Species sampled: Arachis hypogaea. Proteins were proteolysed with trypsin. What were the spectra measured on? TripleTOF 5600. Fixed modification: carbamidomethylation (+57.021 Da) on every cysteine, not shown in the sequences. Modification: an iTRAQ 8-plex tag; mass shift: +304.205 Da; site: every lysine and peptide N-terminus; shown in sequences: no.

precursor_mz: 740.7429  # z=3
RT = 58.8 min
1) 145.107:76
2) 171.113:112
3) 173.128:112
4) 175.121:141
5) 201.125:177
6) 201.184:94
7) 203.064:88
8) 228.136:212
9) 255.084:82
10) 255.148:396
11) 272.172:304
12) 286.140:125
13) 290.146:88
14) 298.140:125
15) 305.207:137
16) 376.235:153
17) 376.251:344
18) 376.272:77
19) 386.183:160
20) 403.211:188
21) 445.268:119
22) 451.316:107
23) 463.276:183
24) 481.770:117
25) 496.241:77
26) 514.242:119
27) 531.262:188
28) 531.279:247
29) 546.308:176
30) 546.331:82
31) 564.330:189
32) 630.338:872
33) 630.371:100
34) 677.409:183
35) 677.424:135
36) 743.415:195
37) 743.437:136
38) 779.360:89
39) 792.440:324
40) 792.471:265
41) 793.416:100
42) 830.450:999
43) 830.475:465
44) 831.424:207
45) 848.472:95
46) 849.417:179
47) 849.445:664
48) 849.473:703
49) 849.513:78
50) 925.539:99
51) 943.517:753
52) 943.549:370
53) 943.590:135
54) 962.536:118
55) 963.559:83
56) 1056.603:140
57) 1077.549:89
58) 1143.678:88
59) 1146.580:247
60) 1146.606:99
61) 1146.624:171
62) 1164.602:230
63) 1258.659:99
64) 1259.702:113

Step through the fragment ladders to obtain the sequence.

Precursor at m/z 740.7429 and 3+, hence neutral mass 2219.207 Da.

y series | from C-terminus | start H2O + H+ (19.018):
y1 175.121: +156.103 = R
y2 272.172: +97.051 = P
y3 403.211: +131.039 = M
y4 531.279: +128.068 = Q
y5 630.338: +99.059 = V
y6 743.415: +113.077 = L/I
y7 830.450: +87.035 = S
y8 943.549: +113.099 = L/I
Last y -> MH+ (whole peptide): 1276.67 = an unassigned stretch

b series, N-terminal residue first, counted from a proton (1.007):
b1 376.251: +375.244 = A with the terminal +304.21
b2 463.276: +87.025 = S
b3 564.330: +101.054 = T
b4 677.409: +113.079 = L/I
b5 792.440: +115.031 = D
b6 849.473: +57.033 = G
b? 1164.602: +315.129 = a gap (could be E + W, in either order)

Joining the ladders at b 1164.602 and y 943.549: 113.07 = L/I

These steps get as far as ASTLDG{315.129}LLSLVQMPR, leaving the gaps open. Each L may be isoleucine.

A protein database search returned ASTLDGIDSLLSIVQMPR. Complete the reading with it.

315.129: IDS, 315.143 by calculation
Peptide mass: 2219.214 Da (calculated).

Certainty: confident
Identified fragments: 830.450 is y7, 630.338 is y5, 849.473 is b6, 255.148 is y2-NH3, 943.549 is y8, 376.251 is b1, 792.440 is b5, 272.172 is y2, 531.279 is y4, 1164.602 is b9, 743.415 is y6, 564.330 is b3, 403.211 is y3, 677.409 is b4, 463.276 is b2, 201.125 is SL internal, 546.308 is b3-H2O, 386.183 is y3-NH3, 175.121 is y1, 1056.603 is y9, 286.140 is LDG internal, 445.268 is b2-H2O, 514.242 is y4-NH3, 962.536 is b7, 1259.702 is b10-H2O, 171.113 is GI internal, 173.128 is SL-CO internal, 925.539 is y8-H2O, 1258.659 is y11, 1146.606 is b9-H2O, 203.064 is DS internal